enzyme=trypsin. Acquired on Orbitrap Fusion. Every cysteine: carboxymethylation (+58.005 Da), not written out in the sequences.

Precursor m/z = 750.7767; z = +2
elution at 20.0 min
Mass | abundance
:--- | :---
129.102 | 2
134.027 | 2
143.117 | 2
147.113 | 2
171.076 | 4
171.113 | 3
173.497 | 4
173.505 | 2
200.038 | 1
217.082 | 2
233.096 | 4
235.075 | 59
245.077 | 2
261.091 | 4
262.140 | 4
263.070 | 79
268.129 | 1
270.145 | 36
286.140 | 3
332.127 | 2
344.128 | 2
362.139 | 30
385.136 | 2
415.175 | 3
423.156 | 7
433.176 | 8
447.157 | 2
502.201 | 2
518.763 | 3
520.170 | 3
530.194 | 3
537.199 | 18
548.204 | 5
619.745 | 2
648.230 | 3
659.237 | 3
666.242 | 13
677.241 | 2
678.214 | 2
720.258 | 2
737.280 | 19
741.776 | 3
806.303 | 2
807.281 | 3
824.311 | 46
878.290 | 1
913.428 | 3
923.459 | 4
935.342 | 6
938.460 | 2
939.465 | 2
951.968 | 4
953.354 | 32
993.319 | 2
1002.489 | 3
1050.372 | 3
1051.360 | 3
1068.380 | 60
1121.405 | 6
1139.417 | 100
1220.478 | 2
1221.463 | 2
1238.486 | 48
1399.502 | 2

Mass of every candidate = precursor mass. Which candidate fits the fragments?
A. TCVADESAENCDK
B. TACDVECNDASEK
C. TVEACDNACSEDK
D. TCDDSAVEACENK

The answer is A. The matched b and y ions number 18 for A, 6 for B, 5 for C and 5 for D.

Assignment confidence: 99%
Ion assignments: 147.113 = y1, 262.140 = y2, 423.156 = y3, 537.199 = y4, 666.242 = y5, 737.280 = y6, 824.311 = y7, 953.354 = y8, 1068.380 = y9, 1139.417 = y10, 1238.486 = y11, 619.745 = y11++, 1399.502 = y12, 263.070 = b2, 362.139 = b3, 433.176 = b4, 548.204 = b5, 677.241 = b6, 129.102 = y1-H2O, 520.170 = y4-NH3, 648.230 = y5-H2O, 720.258 = y6-NH3, 806.303 = y7-H2O, 807.281 = y7-NH3, 935.342 = y8-H2O, 1050.372 = y9-H2O, 1051.360 = y9-NH3, 1121.405 = y10-H2O, 1220.478 = y11-H2O, 1221.463 = y11-NH3, 344.128 = b3-H2O, 530.194 = b5-H2O, 659.237 = b6-H2O, 235.075 = a2, 741.776 = precursor-H2O++, 143.117 = int VA-CO, 171.113 = int VA, 217.082 = int ES, 233.096 = int CV-CO, 245.077 = int DE, 261.091 = int CV, 286.140 = int VAD, 332.127 = int CVA, 447.157 = int CVAD